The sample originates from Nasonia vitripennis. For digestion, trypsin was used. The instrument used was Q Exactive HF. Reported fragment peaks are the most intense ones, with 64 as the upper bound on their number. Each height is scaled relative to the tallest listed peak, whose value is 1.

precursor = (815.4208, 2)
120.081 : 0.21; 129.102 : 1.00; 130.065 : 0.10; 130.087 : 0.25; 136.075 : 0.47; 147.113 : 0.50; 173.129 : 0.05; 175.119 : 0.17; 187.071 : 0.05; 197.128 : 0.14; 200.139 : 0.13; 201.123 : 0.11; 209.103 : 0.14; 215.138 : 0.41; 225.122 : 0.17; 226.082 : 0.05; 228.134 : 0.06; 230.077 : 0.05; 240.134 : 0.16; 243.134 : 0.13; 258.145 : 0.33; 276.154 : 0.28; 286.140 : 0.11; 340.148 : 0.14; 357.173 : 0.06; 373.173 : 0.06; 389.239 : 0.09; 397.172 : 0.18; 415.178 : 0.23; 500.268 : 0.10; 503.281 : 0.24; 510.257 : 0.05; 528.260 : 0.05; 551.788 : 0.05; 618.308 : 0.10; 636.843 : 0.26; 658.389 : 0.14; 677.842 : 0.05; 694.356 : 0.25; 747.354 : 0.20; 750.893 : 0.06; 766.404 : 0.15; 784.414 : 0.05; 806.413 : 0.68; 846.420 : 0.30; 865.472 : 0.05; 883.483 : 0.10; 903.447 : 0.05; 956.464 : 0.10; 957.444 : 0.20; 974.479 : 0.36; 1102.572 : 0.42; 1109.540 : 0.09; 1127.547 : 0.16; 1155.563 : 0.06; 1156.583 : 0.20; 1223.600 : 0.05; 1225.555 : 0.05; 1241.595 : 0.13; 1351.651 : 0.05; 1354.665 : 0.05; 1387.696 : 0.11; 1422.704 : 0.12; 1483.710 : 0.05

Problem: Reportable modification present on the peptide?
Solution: Negative.

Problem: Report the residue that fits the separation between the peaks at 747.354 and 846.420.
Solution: A gap of 99.066 fits valine (V), residue mass 99.068.

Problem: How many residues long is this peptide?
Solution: The peptide has 14 residues.

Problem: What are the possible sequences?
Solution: EIDGLKQVEDNLEK
Certainty: confident

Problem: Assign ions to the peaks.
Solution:
129.102  y1-H2O
130.087  y1-NH3
147.113  y1
200.139  internal-QV-CO
215.138  a2
225.122  b2-H2O
228.134  internal-QV
230.077  internal-DN
243.134  b2
258.145  y2-H2O
276.154  y2
286.140  internal-IDG
340.148  b3-H2O
357.173  internal-QVE
389.239  y3
397.172  b4-H2O
415.178  b4
500.268  a5
503.281  y4
510.257  b5-H2O
528.260  b5
551.788  y9^2
618.308  y5
636.843  y11^2
677.842  b12^2
694.356  y12^2
747.354  y6
750.893  y13^2
766.404  b7-H2O
784.414  b7
806.413  p-H2O^2
846.420  y7
865.472  b8-H2O
883.483  b8
956.464  y8-H2O
957.444  y8-NH3
974.479  y8
1102.572  y9
1109.540  b10-H2O
1127.547  b10
1223.600  b11-H2O
1241.595  b11
1354.665  b12
1387.696  y12
1483.710  b13

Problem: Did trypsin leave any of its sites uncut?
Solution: Missed sites: 1, after K6.

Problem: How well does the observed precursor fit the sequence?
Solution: The computed m/z is 815.4201; the error is therefore +0.8 ppm.

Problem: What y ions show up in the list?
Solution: y1, y2, y3, y4, y5, y6, y7, y8, y9, y11, y12 and y13.

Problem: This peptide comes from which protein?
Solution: Serpin domain-containing protein (A0A7M7QY50), residues 242 to 255 (shared; other genes: 4).